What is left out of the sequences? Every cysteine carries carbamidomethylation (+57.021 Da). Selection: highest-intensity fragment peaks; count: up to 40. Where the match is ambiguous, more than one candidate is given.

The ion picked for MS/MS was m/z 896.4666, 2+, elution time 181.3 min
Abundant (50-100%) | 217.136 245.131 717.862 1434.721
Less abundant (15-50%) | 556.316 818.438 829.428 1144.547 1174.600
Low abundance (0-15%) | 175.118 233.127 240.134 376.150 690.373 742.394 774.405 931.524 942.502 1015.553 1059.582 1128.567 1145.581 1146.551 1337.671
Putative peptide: MLIPYDQLQAETLTR
Match confidence: confident
Precursor mass error: -2.8 ppm | Precursor neutral mass: 1790.919 Da | Residues whose order the peaks leave open: M1-L2, A10-T14
Peaks accounted for: y1 (175.12) | a2 (217.14) | b2 (245.13) | int PYD (376.15) | y6 (690.37) | y12(2+) (717.86) | y13(2+) (774.41) | y7 (818.44) | y8 (931.52) | y9 (1059.58) | y10 (1174.60) | y11 (1337.67) | y12 (1434.72)

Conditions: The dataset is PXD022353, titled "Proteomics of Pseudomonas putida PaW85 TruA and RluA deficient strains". Sample from Pseudomonas putida KT2440. Experimental condition: strain: PaW85 (KT2440 isogenic); material: whole cells; genotype: truA deletion; medium: M9 glucose + casamino acids; time: mid-log phase. The protease used was trypsin. Mass spectrometer used: LTQ Orbitrap XL.